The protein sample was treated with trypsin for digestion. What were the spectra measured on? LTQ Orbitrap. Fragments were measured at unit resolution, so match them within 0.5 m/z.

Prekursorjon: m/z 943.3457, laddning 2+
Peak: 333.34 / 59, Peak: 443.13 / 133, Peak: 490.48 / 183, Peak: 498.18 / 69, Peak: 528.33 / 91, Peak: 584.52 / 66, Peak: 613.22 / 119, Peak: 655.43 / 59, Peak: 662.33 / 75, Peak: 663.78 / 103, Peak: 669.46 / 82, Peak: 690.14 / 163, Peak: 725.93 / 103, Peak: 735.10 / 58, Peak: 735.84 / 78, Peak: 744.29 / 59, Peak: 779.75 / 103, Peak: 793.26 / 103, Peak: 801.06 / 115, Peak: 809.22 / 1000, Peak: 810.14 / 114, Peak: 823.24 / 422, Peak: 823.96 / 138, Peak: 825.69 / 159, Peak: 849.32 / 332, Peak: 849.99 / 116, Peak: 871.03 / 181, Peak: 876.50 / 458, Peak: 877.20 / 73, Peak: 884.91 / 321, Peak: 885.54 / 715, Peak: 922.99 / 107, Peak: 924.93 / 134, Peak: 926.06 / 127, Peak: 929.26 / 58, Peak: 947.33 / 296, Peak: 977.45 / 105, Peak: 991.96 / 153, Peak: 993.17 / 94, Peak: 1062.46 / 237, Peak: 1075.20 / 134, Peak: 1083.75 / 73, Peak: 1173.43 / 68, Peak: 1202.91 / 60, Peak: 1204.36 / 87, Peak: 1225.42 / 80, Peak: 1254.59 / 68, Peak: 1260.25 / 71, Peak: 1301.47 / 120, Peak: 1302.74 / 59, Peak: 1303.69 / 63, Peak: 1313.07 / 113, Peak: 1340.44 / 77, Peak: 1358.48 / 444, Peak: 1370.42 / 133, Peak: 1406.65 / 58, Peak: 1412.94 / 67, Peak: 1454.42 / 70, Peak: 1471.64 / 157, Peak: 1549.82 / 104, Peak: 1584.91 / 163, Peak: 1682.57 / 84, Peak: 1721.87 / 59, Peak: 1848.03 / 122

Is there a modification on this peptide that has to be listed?
Yes, the peptide has phosphorylation on S6.

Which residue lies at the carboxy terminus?
Lysine (K).

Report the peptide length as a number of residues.
Length: 17 residues.

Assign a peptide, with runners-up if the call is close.
EVDALS(+79.97)EDPDDDEGDGK - 99%

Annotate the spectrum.
735.10 y7
947.33 y9
1062.46 y10
1358.48 y12
1471.64 y13
528.33 b5
1682.57 b15
929.26 y9-18
1173.43 y11-18
1260.25 y12-98
1340.44 y12-18
1454.42 y13-17